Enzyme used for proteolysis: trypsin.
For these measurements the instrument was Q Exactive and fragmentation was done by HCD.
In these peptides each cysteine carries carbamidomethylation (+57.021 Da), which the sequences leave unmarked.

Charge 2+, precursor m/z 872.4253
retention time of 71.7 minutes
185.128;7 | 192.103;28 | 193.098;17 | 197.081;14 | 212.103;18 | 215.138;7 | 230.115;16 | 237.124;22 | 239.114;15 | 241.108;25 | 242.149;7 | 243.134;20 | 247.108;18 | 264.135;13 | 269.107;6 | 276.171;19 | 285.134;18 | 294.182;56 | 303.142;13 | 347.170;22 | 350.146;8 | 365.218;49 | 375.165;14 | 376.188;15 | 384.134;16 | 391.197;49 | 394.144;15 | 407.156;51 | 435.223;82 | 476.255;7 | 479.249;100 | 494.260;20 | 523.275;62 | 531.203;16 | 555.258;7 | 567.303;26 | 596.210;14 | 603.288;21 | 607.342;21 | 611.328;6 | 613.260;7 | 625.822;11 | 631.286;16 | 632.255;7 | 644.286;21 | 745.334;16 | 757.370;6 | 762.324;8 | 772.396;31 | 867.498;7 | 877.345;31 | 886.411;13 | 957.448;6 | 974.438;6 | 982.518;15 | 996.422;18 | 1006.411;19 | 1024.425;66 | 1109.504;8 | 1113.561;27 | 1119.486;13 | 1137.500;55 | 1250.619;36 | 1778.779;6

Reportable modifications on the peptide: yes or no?
Modifications to report: none.

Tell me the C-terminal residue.
K (lysine).

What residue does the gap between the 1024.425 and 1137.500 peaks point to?
A difference of 113.075 is observed; it matches leucine or isoleucine (L/I), residue mass 113.084.

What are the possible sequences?
* YTQTHMDFIIEAFK [firm, 99%]

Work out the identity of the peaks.
b8 (1024.425), y2 (294.182), b9 (1137.500), y3 (365.218), y10 (1250.619), b7 (877.345), y9 (1113.561), a2 (237.124), a5 (603.288), y5 (607.342), y4 (494.260), b8-H2O (1006.411), y2-H2O (276.171), a8 (996.422), b2-H2O (247.108), internal-HMD (384.134), b5 (631.286), internal-HMDF (531.203), internal-DFI (376.188), internal-MDF (394.144), y8 (982.518), b3-H2O (375.165), b9-H2O (1119.486), y10 2+ (625.822), a9 (1109.504), b6 (762.324), y4-H2O (476.255), y7 (867.498)